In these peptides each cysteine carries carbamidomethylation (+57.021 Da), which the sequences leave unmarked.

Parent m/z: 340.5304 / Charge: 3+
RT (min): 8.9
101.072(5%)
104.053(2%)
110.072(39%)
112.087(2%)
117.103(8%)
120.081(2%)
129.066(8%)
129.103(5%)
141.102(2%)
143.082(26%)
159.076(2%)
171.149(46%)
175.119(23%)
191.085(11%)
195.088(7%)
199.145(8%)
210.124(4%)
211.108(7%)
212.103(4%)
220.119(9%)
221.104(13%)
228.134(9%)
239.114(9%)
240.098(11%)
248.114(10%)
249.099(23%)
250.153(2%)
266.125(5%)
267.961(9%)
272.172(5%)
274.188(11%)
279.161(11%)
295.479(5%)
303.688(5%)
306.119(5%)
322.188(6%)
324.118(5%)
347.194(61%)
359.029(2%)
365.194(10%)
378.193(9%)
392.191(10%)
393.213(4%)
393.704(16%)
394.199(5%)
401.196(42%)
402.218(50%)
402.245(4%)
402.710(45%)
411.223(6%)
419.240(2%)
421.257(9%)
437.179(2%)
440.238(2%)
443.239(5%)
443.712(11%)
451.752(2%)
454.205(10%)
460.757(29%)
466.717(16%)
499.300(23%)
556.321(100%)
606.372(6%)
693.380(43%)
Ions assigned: y1 +R 175.12; y2 +V 274.19; y3 +Q 402.25; y4 +P 499.30; y4++ 250.15; y5 +G 556.32; y6 +H 693.38; y6++ 347.19; y7++ +Q 411.22; y8++ +V 460.76; b2 +VV 199.15; y7-NH3++ 402.71; a2 171.15; HG internal 195.09; VQ internal 228.13; QH internal 266.13; VQH internal 365.19; imm(Q) 101.07; imm(H) 110.07; imm(R-NH3) 112.09
ID: VVQHGPQVR (0.99)
PTMs: none | Elemental formula: C44H74N16O12 | Explained intensity: 54% | Species: Homo sapiens | Measured neutral mass: 1018.569 Da

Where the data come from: Species sampled: Homo sapiens. U2OS cells expressing lysine-deficient tagged SUMO; SUMO conjugates purified, digested, SUMO-modified peptides enriched and analysed unfractionated and in fractions by nanoLC-MS/MS on a Q Exactive HF. Experimental condition: strain: U2OS; material: cells; method: Q Exactive HF; fraction: F4. The proteins had been digested by trypsin. Fragmentation = HCD.